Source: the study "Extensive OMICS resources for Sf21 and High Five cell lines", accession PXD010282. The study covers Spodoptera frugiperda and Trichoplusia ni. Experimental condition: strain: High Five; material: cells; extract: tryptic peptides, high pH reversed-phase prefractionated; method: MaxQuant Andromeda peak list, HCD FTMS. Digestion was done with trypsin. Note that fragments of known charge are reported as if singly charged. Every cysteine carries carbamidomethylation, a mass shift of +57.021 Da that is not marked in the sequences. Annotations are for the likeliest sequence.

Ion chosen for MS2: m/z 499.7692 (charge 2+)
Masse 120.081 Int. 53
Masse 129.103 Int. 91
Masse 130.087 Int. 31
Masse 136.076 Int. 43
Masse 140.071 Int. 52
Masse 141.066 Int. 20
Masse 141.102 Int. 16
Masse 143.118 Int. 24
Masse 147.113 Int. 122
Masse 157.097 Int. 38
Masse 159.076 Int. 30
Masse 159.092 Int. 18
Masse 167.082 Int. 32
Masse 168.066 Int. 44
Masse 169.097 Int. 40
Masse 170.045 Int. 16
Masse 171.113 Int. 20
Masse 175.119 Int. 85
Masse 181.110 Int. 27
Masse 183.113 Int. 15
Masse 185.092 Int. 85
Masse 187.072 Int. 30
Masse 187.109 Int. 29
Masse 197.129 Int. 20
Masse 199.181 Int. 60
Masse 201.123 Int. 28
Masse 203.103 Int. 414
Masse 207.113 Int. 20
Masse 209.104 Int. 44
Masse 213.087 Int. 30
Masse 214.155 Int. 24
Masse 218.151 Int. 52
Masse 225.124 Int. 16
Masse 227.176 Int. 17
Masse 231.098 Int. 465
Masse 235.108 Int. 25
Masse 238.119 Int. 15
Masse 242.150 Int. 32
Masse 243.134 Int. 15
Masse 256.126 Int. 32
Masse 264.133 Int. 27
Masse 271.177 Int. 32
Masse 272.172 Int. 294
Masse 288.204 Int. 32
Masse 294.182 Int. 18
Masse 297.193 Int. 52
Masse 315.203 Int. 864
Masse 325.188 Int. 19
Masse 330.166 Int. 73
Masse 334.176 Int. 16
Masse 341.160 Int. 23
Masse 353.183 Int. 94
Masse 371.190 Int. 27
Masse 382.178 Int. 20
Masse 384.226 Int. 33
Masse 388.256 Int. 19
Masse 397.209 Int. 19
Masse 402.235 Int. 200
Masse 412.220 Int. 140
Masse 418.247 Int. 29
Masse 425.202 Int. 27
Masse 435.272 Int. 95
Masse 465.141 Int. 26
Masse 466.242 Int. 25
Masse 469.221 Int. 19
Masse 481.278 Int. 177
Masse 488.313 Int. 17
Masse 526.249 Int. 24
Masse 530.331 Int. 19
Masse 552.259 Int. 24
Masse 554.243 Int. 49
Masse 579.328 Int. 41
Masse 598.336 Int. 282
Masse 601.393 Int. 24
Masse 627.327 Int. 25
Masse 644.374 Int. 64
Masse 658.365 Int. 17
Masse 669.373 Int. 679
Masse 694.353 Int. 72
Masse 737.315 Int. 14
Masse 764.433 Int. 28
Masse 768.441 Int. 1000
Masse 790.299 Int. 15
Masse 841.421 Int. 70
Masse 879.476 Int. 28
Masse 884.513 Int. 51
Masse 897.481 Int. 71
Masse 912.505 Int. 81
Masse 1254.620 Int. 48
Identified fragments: 175.119 y1+ +R; 288.204 y2+ +L; 435.272 y3+ +F; 598.336 y4+ +Y; 669.373 y5+ +A; 768.441 y6+ +V; 897.481 y7+ +E; 231.098 b2+ +TE; 330.166 b3+ +V; 271.177 y2-NH3+; 418.247 y3-NH3+; 879.476 y7-H2O+; 213.087 b2-H2O+; 203.103 a2+; 143.118 int. VA-CO; 171.113 int. VA; 207.113 int. AY-CO; 235.108 int. AY; 334.176 int. VAY; 382.178 int. AYF; 120.081 Imm-F; 136.076 Imm-Y
Proposed sequence: TEVAYFLR, 99%
Mods: none
Formula: C47H71N11O13
Precursor error: +0.6 ppm
Share of listed intensity explained: 48%
Bonds covered: 7 of 7
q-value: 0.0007
Protein match: Exopolyphosphatase PRUNE1 (LOC113491632, A0A7E5V895)
Location: 87-94
Organism: Trichoplusia ni
Order not fixed by the main ion series: none